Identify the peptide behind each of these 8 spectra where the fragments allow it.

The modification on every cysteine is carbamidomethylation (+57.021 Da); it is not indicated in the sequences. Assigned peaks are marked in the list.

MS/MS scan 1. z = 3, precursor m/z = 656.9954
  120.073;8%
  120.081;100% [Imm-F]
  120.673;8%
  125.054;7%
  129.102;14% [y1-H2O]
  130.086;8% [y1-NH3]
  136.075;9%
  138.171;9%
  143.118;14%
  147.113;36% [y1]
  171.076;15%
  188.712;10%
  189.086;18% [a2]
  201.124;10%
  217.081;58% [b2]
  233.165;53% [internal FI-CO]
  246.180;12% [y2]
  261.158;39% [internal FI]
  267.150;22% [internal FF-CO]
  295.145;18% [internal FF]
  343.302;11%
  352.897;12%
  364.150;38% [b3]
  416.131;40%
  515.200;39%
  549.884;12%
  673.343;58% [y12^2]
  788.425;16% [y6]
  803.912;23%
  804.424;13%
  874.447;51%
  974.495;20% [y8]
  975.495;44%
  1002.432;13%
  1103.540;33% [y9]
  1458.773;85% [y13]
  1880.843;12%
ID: TDFFIGGKEGEWEQVVK
Probability correct: 0.99
Mods: none
Mass error: +0.7 ppm
Cleavages seen: 9 of 16
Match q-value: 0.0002
Residues the ladder does not order: T1-D2, G6-K8, G10-E11, W12-V15

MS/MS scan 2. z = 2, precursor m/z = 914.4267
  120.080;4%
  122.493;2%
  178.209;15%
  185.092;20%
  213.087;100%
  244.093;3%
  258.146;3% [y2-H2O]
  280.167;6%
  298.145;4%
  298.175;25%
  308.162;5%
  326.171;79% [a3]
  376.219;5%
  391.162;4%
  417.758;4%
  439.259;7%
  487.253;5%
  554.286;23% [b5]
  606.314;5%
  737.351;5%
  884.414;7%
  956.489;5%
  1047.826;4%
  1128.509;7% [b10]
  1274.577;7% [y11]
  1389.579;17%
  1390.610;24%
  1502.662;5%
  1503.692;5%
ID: (pyro)-QLEVTAENIM(ox)ADTHEK
Probability correct: 0.60

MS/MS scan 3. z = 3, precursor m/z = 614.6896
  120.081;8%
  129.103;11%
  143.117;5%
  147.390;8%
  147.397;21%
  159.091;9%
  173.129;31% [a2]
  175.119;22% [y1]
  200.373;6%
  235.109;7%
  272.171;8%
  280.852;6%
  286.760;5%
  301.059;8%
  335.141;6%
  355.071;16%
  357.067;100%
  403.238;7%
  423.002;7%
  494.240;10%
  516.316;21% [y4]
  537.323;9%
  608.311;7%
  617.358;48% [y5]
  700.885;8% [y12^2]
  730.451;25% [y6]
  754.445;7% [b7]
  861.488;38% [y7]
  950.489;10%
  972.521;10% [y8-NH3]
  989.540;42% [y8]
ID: SLLKPQSVQMLTLLDR
Probability correct: 0.99
Mods: none
Mass error: +1.4 ppm
Cleavages seen: 8 of 15
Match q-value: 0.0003
Residues the ladder does not order: S1-K4, P5-S7, L13-D15

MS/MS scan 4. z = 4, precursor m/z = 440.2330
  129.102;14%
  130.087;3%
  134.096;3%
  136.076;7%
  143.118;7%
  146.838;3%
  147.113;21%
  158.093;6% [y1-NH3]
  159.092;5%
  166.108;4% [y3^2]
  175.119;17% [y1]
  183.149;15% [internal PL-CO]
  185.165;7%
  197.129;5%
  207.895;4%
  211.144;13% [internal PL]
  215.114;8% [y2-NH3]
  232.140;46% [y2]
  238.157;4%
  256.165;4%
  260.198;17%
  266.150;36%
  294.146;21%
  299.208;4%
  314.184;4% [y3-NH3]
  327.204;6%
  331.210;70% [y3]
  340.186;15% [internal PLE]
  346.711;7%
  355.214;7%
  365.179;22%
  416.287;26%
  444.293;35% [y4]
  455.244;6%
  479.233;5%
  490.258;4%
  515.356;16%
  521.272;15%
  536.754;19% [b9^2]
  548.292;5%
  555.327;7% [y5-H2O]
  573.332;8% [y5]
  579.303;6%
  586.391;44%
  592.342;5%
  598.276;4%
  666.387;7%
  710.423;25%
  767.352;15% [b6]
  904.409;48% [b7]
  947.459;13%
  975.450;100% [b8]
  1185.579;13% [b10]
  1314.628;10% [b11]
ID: LDHCLQHAPLELVGR
Probability correct: 0.99
Mods: only the fixed ones
Mass error: -0.8 ppm
Cleavages seen: 9 of 14
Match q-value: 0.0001
Residues the ladder does not order: L1-Q6

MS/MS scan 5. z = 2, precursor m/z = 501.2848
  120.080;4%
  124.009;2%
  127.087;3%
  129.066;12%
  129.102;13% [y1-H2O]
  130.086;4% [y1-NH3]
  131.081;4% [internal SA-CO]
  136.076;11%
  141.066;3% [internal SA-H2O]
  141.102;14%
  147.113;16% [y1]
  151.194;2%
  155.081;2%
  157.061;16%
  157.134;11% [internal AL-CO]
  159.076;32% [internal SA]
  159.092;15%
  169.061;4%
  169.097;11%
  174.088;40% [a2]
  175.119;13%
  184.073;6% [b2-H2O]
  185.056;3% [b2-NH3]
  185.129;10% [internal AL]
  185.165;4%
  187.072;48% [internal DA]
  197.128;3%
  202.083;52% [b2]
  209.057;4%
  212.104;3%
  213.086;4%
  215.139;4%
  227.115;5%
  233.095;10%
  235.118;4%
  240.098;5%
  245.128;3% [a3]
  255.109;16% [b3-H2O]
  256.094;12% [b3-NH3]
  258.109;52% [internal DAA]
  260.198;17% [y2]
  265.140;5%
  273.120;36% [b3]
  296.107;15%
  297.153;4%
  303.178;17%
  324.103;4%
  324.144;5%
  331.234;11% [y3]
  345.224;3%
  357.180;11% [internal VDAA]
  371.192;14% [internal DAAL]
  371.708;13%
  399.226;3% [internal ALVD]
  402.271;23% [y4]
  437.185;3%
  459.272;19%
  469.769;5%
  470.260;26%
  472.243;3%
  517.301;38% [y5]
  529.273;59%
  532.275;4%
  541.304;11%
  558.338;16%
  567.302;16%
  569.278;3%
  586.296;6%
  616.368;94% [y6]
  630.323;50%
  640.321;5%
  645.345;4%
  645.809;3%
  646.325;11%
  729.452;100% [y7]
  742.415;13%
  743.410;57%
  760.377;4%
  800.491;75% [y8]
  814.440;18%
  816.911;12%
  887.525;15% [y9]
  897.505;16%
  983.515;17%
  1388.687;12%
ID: NSALVDAALK
Probability correct: 0.99
Mods: none
Mass error: -0.3 ppm
Cleavages seen: 9 of 9
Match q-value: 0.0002
Residues the ladder does not order: none

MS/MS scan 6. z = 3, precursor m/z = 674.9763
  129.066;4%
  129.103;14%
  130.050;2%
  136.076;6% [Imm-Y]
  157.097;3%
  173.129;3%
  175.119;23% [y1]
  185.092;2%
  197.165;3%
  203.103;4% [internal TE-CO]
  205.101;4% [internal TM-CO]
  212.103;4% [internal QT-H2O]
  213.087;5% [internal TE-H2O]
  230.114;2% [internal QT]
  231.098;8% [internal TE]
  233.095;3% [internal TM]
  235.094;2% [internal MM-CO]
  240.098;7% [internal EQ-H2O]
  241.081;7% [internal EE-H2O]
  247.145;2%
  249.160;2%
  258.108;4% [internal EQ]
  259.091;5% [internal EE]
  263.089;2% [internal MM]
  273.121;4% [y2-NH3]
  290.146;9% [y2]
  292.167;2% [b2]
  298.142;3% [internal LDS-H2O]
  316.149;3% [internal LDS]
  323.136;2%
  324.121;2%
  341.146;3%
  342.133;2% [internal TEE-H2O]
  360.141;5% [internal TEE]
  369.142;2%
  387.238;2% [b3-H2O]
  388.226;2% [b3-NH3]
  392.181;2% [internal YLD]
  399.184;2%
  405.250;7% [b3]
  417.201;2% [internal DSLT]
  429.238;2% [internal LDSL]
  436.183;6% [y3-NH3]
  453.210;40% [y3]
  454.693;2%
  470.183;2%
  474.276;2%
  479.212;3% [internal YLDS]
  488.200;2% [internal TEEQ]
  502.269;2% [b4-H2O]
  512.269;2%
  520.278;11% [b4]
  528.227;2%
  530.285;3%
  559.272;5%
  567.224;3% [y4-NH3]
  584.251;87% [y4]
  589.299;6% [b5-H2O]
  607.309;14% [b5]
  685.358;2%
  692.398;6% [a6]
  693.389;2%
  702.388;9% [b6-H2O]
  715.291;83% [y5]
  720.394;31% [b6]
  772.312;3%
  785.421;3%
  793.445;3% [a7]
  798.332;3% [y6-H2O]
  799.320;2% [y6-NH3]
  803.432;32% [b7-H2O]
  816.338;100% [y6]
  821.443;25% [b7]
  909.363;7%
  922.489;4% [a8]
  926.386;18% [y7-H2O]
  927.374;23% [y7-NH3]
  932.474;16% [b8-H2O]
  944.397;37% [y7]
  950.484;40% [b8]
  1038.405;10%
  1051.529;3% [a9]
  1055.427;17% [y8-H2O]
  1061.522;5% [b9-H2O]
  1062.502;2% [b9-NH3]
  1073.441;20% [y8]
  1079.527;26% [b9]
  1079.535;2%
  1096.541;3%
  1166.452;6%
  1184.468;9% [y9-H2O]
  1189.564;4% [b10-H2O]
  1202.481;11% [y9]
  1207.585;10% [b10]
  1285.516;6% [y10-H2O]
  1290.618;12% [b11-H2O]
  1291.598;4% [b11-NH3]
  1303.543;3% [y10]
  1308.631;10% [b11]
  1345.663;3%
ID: KYLDSLTEEQTMMYDR
Probability correct: 0.99
Mods: none
Mass error: -0.2 ppm
Cleavages seen: 14 of 15
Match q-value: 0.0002
Residues the ladder does not order: K1-Y2

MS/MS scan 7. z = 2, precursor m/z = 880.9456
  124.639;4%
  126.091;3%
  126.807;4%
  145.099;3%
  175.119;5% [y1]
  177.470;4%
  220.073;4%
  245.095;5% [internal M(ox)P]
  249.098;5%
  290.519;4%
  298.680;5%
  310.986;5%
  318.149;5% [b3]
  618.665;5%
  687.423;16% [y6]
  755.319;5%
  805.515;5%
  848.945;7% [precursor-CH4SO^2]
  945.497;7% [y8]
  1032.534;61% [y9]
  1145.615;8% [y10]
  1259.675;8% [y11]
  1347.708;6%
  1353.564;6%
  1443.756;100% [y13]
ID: LGM(ox)PSNLSEEAQSLLR
Probability correct: 0.90
Mods: oxidation on M3
Mass error: -0.5 ppm
Cleavages seen: 7 of 15
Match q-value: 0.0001
Residues the ladder does not order: L1-M3, P4-S5, A11-L15

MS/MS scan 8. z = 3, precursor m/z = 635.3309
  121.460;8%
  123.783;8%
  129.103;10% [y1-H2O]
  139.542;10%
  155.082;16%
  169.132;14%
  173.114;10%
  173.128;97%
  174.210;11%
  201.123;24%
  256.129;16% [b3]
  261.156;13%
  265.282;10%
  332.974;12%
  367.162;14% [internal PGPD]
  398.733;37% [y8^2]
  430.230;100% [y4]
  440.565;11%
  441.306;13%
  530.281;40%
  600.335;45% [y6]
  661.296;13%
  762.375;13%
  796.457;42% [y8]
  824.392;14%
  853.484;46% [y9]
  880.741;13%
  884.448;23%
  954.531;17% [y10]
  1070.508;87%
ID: GTPGTPGPDGLTGPVGLPGEK
Probability correct: 0.90
Mods: none
Mass error: +1.1 ppm
Cleavages seen: 6 of 20
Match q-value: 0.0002
Residues the ladder does not order: G1-P3, G4-L11, P14-V15, G16-L17, P18-K21

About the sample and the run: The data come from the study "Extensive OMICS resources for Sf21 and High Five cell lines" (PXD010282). Organisms in this study: Spodoptera frugiperda and Trichoplusia ni. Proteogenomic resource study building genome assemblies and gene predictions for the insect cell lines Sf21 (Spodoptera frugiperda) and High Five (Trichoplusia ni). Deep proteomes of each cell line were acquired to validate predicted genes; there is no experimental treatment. Proteins were digested with trypsin. Fragment m/z values are singly charged equivalents where a charge could be assigned, and as recorded otherwise.